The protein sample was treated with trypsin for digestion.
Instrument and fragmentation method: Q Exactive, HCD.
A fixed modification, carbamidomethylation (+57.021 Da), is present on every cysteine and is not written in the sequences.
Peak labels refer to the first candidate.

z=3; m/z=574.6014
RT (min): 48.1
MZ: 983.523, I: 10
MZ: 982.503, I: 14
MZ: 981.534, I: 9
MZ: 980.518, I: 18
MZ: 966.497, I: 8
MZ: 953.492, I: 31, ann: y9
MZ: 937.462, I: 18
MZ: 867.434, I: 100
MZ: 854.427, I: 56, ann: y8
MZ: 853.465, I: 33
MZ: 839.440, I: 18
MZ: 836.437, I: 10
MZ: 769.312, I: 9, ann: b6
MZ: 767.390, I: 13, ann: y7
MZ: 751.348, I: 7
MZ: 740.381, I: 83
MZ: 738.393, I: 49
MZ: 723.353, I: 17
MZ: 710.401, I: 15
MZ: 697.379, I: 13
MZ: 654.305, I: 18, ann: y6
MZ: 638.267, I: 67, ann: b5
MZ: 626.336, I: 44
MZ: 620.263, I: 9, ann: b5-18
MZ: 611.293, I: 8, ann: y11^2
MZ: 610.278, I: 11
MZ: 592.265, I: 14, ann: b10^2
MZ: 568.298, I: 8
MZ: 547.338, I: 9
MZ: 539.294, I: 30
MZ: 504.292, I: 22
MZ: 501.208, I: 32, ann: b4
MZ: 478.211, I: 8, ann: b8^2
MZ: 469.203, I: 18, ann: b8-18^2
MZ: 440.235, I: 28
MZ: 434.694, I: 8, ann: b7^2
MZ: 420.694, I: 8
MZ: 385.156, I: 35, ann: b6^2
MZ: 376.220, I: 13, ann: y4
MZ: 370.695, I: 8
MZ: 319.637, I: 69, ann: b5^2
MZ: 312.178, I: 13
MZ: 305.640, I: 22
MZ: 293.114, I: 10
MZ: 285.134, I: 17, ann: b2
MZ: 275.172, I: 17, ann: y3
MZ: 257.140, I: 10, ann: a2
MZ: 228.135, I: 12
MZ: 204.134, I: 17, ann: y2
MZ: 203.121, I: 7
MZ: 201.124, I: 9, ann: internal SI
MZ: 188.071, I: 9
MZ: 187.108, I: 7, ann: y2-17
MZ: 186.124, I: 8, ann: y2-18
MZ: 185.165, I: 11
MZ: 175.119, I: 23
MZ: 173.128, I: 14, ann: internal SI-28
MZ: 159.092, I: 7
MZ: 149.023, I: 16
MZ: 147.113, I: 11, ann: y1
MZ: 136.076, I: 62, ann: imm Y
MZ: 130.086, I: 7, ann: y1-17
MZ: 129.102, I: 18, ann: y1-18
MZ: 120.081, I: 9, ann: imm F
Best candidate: HFTDHMVSIDYTAGK
Assignment confidence: confident, 99%
PTMs: none
Chemical formula: C76H112N20O24S
Monoisotopic mass: 1720.7879 Da
Precursor error: -3.2 ppm
Explained intensity: 46%
Bonds covered: 12 of 14
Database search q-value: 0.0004
Observed mass: 1720.782 Da
Residues whose order the peaks leave open: H1-F2, T3-D4
Likely co-fragmented peptide: RAYIAYELNSVQHR (3+), giving y1 at 175.12, y2 at 312.18, y3 at 440.24, b4 at 504.29, y5 at 626.34, b6 at 738.39, y6 at 740.38, y7 at 853.47, b7 at 867.43, b8 at 980.52, y8 at 982.50